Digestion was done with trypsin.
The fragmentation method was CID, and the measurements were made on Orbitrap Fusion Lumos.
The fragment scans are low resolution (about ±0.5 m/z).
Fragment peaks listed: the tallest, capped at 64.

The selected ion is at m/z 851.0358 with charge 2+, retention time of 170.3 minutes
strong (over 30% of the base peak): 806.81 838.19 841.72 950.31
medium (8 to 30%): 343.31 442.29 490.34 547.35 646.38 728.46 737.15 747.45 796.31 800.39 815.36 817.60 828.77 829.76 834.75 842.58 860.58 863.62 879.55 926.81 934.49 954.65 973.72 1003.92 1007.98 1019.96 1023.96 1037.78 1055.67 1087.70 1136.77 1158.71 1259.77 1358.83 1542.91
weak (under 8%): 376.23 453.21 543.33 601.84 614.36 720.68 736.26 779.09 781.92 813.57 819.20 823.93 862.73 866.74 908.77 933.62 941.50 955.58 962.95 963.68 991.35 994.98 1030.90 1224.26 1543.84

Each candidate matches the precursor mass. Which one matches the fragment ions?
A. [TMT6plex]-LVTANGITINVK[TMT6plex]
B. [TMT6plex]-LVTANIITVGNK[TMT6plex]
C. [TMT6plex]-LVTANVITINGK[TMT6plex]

B fits best.

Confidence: 99%
Peak labels: 376.23: y1; 490.34: y2; 547.35: y3; 646.38: y4; 747.45: y5; 860.58: y6; 973.72: y7; 1087.70: y8; 1158.71: y9; 1259.77: y10; 1358.83: y11; 343.31: b1; 442.29: b2; 543.33: b3; 614.36: b4; 728.46: b5; 954.65: b7; 1055.67: b8; 1136.77: b9-H2O; 813.57: a6